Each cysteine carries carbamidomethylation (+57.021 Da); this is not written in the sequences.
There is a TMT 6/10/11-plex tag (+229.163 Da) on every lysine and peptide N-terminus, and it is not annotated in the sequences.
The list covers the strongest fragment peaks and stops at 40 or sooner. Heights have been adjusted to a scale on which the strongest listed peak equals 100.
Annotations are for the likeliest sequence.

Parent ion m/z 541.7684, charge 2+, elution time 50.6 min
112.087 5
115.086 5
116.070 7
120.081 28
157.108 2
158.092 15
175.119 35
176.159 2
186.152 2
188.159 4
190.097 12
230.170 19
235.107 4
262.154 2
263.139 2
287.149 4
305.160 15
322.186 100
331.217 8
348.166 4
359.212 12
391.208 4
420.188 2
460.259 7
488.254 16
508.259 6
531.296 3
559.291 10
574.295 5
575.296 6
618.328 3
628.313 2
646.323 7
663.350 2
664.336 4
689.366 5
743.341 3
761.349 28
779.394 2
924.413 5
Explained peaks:
mz,ion
322.186,y2
175.119,y1
120.081,F immonium
761.349,b5
230.170,whole tag
488.254,b2
158.092,y1-NH3
305.160,y2-NH3
359.212,b1
559.291,b3
331.217,a1
646.323,b4
460.259,a2
112.087,R-NH3 immonium
618.328,a4
531.296,a3
743.341,b5-H2O
628.313,b4-H2O
420.188,y3-NH3
157.108,y1-H2O
Candidate: EEASN[+0.9840]FR
Confidence: confident, 99%
Could also be: none
Mods: deamidation on N5 | Chemical formula: C43[13C]4H72N11[15N]O17 | Calculated mass: 1081.5243 Da | Cleavages seen: 6 of 6 | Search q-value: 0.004 | Source protein: Proteasome subunit alpha type-3 (PSMA3, P25788) | Protein positions: 94-100 | Measured neutral mass: 1081.522 Da | Order not fixed by the main ion series: none

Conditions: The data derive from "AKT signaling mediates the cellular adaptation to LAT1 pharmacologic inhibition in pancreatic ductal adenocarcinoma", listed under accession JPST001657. Taxonomy: Homo sapiens. Sample conditions: strain: MIA PaCa-2; material: cells. Proteolysis was carried out with trypsin. Instrument of acquisition: Q Exactive.